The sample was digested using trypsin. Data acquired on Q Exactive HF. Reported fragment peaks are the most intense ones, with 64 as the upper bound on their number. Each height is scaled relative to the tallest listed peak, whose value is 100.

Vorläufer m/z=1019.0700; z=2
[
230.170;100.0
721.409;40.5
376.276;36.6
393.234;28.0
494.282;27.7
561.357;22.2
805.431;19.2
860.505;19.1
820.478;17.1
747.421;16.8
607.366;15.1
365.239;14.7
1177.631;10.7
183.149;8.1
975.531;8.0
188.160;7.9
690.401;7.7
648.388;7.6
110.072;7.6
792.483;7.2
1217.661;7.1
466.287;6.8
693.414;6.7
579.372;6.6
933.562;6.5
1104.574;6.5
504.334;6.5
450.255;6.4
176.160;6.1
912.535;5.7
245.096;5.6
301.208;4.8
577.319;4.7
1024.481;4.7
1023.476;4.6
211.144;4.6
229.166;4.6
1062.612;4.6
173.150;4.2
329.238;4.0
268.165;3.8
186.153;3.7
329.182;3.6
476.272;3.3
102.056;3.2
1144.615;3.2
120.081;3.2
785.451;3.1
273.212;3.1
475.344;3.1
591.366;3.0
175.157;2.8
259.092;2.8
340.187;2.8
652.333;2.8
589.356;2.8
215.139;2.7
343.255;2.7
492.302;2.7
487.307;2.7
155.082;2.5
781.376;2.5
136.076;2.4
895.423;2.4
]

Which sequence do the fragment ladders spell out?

With m/z 1019.0700 and charge 2+, the precursor has a neutral mass of 2036.125 Da.

y ions read from the C-terminal end; the starting point is water plus a proton (19.018):
y1 376.276: +357.258 = K(+229.16)
y2 504.334: +128.058 = Q
y3 561.357: +57.023 = G
y4 690.401: +129.044 = E
y5 747.421: +57.020 = G
y6 860.505: +113.084 = L/I
y7 975.531: +115.026 = D
y8 1104.574: +129.043 = E
y9 1217.661: +113.087 = L/I
Gap between the last y ion and the whole peptide (MH+): 819.47 = an open gap

b ladder, starting at 1.007 for a proton, read from the N-terminus:
b1 393.234: +392.227 = Y with the terminal +229.16
b2 494.282: +101.048 = T
b3 607.366: +113.084 = L/I
b4 721.409: +114.043 = N
b5 820.478: +99.069 = V
b6 933.562: +113.084 = L/I
b7 1062.612: +129.050 = E
b8 1177.631: +115.019 = D

The matched sequence, [TMT6plex]-YTLNVLEDLGEGQK[TMT6plex], has a theoretical mass of 2036.120 Da. These steps cannot tell L from I.

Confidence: 0.99
Labelled peaks: 102.056 -> imm(E), 136.076 -> imm(Y), 215.139 -> internal-TL, 230.170 -> whole tag, 329.182 -> internal-TLN, 365.239 -> a1+, 376.276 -> y1+, 393.234 -> b1+, 466.287 -> a2+, 476.272 -> b2-H2O+, 487.307 -> y2-NH3+, 494.282 -> b2+, 504.334 -> y2+, 561.357 -> y3+, 579.372 -> a3+, 589.356 -> b3-H2O+, 607.366 -> b3+, 690.401 -> y4+, 693.414 -> a4+, 721.409 -> b4+, 747.421 -> y5+, 792.483 -> a5+, 820.478 -> b5+, 860.505 -> y6+, 933.562 -> b6+, 975.531 -> y7+, 1062.612 -> b7+, 1104.574 -> y8+, 1177.631 -> b8+, 1217.661 -> y9+